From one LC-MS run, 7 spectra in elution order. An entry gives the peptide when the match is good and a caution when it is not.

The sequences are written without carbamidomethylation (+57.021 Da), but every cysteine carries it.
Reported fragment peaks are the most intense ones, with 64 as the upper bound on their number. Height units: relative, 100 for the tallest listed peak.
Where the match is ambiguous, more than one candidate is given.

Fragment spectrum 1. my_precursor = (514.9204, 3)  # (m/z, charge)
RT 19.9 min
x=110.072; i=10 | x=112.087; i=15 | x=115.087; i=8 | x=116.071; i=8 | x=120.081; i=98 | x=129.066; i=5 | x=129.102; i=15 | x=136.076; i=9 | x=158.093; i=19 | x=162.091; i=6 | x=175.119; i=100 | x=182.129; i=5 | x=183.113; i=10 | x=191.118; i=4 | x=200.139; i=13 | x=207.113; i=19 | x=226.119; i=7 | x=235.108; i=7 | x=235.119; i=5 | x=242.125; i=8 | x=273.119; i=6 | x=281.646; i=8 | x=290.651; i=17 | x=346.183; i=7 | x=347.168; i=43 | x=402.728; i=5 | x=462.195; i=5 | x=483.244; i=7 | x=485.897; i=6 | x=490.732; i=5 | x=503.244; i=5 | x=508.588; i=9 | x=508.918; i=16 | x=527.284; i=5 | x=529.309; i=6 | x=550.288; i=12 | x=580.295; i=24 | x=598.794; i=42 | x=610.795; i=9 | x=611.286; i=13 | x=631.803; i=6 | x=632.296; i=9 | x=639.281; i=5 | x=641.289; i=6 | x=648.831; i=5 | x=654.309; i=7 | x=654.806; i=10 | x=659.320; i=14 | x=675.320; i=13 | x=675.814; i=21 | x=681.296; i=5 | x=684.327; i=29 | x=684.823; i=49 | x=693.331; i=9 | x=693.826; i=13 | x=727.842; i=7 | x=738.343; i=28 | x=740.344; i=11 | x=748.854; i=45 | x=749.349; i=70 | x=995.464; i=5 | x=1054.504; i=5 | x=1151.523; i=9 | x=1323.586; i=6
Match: unknown

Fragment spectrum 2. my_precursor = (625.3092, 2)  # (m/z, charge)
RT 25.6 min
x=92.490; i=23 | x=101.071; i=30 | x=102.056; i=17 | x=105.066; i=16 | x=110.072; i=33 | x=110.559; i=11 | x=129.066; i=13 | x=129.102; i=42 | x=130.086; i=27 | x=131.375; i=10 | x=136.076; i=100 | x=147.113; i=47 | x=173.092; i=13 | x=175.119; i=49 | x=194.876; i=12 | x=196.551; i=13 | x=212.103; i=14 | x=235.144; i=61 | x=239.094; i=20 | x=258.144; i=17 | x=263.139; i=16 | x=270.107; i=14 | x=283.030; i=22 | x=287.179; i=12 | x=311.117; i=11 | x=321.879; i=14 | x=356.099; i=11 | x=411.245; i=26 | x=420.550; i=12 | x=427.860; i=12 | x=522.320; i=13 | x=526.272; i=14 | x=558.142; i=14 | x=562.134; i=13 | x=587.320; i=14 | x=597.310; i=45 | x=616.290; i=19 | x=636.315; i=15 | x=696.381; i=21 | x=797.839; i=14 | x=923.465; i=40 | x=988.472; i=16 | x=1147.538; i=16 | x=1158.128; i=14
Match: unknown

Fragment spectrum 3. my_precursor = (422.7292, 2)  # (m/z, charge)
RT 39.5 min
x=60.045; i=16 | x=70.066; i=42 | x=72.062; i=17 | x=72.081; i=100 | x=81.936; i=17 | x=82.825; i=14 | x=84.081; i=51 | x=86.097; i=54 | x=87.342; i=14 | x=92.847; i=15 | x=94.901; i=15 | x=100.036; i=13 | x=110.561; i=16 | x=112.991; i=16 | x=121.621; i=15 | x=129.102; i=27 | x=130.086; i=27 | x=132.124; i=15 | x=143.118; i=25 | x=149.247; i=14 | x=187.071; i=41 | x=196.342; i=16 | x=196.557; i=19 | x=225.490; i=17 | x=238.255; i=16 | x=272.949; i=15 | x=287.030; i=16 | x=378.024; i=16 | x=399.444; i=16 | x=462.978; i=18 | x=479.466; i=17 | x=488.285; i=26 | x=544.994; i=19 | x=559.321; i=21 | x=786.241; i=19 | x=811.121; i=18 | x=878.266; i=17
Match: DAVAALER
Certainty: about even
Ions assigned:
ion	m/z
imm(V)	72.08
imm(L/I)	86.10
b2	187.07
y4	488.29
y5	559.32

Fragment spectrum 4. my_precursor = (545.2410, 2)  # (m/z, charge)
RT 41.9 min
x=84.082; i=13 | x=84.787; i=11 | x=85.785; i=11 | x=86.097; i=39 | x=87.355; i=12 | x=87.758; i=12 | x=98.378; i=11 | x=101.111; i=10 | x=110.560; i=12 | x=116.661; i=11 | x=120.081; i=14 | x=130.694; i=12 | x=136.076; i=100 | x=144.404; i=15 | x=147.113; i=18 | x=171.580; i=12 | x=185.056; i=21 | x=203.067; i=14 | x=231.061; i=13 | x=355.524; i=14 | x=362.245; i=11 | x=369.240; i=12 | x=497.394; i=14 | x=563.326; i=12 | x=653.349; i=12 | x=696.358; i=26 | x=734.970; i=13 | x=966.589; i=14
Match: DDYGTEYVK
Certainty: more likely than not
Ions assigned:
ion	m/z
imm(K-17)	84.08
imm(Y)	136.08
y1	147.11
a2	203.07
b2	231.06
y6	696.36

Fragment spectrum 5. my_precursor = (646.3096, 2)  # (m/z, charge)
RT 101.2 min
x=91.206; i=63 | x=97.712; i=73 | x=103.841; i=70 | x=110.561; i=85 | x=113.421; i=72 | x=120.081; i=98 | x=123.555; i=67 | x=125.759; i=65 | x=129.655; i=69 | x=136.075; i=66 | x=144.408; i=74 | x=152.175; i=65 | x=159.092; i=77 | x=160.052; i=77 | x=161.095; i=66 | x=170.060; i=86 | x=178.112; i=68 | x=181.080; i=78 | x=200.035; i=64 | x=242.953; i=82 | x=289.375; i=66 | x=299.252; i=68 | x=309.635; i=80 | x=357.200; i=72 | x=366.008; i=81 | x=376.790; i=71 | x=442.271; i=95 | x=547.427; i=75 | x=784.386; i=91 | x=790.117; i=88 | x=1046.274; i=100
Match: not identified

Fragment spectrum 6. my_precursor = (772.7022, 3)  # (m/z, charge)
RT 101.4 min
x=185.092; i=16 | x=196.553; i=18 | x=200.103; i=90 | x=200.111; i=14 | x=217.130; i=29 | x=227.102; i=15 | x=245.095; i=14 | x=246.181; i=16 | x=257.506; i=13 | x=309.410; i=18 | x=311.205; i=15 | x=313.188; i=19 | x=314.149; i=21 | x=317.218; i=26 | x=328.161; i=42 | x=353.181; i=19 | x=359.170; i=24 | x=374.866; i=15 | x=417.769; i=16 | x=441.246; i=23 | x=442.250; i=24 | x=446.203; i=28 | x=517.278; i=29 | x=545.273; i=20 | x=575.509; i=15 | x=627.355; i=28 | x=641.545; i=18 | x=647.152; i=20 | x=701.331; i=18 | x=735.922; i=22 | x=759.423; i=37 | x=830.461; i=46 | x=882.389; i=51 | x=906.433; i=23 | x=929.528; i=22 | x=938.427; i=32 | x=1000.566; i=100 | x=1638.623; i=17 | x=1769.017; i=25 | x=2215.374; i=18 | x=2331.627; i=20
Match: no confident match

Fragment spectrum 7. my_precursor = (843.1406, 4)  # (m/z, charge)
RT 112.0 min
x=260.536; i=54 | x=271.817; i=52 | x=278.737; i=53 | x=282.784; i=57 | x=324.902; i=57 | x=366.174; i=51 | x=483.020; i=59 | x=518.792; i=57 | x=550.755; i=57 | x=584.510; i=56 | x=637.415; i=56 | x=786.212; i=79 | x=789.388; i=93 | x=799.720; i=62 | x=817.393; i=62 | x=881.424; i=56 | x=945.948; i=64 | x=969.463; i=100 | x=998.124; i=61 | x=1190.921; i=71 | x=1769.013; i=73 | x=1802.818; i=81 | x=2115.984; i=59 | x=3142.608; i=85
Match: unassigned

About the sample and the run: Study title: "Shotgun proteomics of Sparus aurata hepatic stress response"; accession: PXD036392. This one is from Sparus aurata. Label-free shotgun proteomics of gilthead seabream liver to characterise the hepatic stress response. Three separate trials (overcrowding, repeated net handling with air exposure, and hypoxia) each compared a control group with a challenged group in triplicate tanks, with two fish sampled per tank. The protease used was trypsin. The experiment used Q Exactive as its mass spectrometer.